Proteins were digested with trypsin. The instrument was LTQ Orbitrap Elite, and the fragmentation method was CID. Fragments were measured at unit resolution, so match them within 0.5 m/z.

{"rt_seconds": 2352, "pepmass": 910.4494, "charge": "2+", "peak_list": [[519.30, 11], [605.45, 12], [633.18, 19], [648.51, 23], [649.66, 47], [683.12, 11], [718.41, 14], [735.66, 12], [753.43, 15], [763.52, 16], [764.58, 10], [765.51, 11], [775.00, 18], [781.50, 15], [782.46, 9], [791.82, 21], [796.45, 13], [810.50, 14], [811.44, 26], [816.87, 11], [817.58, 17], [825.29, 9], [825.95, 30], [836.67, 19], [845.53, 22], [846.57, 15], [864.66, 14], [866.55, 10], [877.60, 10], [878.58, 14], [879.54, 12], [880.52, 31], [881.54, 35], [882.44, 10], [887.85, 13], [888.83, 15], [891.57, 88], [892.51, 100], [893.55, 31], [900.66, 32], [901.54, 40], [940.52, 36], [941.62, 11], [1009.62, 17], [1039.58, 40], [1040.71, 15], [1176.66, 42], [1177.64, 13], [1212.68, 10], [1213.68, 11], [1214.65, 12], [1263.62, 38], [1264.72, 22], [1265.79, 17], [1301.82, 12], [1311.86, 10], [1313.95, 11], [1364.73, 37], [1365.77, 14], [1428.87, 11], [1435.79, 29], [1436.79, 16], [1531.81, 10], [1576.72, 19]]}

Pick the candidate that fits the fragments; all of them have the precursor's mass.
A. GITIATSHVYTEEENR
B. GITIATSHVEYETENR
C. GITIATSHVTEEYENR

(B)
Matches (b and y ions) = 14 for A, 19 for B and 14 for C.

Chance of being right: 99%
Ion assignments: 1176.66 y9, 901.54 precursor-H2O++, 1039.58 y8, 1263.62 y10, 1364.73 y11, 940.52 y7, 880.52 b9, 1435.79 y12, 811.44 y6, 648.51 y5, 1264.72 y10 M+1, 775.00 y13++, 1009.62 b10, 1436.79 y12 M+1, 763.52 b8-H2O, 1040.71 y8 M+1, 781.50 b8, 718.41 y12++, 1365.77 y11 M+1, 1177.64 y9 M+1, 1301.82 b12, 519.30 y4, 941.62 y7 M+1, 683.12 y11++, 1531.81 b14, 764.58 b8-H2O M+1, 782.46 b8 M+1